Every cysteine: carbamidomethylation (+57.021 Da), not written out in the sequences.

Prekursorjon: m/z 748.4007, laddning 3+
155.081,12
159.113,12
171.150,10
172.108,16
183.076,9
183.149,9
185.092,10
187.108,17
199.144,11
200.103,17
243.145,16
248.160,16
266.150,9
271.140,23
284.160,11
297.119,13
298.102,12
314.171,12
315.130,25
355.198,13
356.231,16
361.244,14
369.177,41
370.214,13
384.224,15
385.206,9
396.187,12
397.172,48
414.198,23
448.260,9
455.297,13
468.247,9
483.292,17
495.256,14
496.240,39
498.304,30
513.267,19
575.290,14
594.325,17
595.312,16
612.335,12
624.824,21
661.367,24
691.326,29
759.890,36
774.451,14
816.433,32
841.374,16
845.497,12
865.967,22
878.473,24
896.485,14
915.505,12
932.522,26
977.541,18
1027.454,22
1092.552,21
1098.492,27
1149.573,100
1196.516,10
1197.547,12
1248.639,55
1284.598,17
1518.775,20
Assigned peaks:
171.15,internal VV-CO
172.11,a_2
183.08,b_2-NH3
199.14,internal VV
200.10,b_2
248.16,y_2
271.14,internal GGGV
297.12,b_3-H2O
298.10,b_3-NH3
314.17,internal DVV
315.13,b_3
361.24,y_3
385.21,internal ADVV
396.19,b_4-H2O
397.17,b_4-NH3
414.20,b_4
495.26,b_5-H2O
496.24,b_5-NH3
498.30,y_4
513.27,b_5
575.29,y_10^2
594.33,b_6-H2O
595.31,b_6-NH3
612.34,b_6
624.82,y_11^2
661.37,y_5
759.89,y_15^2
774.45,y_6
816.43,y_16^2
865.97,y_17^2
878.47,b_10-H2O
896.49,b_10
915.51,y_18^2
932.52,y_8
977.54,b_11-H2O
1092.55,y_9
1149.57,y_10
1248.64,y_11
1518.78,y_15
Potential peptides:
#1 QADVVVLGGGVVGCSALYHLTK, high
Modified residues: only the fixed ones; Elemental formula: C99H163N27O30S; Calculated mass: 2242.1780 Da; Error: +1.0 ppm; Explained intensity: 69%; Backbone bonds with an ion: 16 of 21; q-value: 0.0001; Species: Psylliodes chrysocephalus; Observed mass: 2242.180 Da

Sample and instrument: Organism of origin: Psylliodes chrysocephalus. Recorded for this sample: material: whole body, adult females (pool of 4). The peptides come from proteins digested with trypsin. The instrument was Q Exactive, and the fragmentation method was HCD.